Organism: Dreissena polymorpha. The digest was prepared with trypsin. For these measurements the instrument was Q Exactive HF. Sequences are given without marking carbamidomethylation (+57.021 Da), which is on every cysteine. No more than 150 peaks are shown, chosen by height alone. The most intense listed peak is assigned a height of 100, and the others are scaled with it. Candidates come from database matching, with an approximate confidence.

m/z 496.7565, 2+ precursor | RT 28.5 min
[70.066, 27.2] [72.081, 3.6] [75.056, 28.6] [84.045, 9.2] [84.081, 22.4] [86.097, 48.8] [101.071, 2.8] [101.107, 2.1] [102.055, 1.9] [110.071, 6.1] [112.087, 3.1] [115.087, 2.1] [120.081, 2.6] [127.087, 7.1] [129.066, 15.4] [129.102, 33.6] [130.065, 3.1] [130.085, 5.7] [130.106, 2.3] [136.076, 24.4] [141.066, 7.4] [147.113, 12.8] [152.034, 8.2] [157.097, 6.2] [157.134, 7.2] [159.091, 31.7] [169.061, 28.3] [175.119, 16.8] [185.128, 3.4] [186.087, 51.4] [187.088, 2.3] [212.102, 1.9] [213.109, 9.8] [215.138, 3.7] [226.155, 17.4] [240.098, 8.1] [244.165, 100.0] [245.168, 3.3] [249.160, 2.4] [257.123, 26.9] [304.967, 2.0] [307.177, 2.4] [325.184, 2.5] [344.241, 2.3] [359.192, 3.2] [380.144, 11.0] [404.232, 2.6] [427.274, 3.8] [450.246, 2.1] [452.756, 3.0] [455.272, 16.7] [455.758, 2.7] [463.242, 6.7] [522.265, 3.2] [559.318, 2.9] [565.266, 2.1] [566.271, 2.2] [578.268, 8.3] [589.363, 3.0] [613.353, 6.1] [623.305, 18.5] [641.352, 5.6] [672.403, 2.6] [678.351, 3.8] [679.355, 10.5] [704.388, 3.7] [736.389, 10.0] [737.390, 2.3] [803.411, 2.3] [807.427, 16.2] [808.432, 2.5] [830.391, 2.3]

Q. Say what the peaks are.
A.
147.113  y(1) +K
244.165  y(2) +P
359.192  y(3) +D
623.305  y(5) +TY
736.389  y(6) +I
807.427  y(7) +A
186.087  b(2) +GQ
257.123  b(3) +A
129.102  y(1)-H2O
130.085  y(1)-NH3
226.155  y(2)-H2O
169.061  b(2)-NH3
240.098  b(3)-NH3
157.134  internal AI-CO
185.128  internal AI
215.138  internal IT
380.144  internal TYD
70.066  immonium P
84.045  immonium Q-NH3
84.081  immonium K-NH3
86.097  immonium L/I
101.071  immonium Q
101.107  immonium K
136.076  immonium Y
130.106  y(1)-H2O M+1
187.088  b(2) M+1
245.168  y(2) M+1
737.390  y(6) M+1
808.432  y(7) M+1

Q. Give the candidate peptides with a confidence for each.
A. GQAITYDPK
Match probability: 0.99

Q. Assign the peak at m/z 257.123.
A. That's b(3) at m/z 257.123, in other words the first 3 residues (GQA), charge 1+.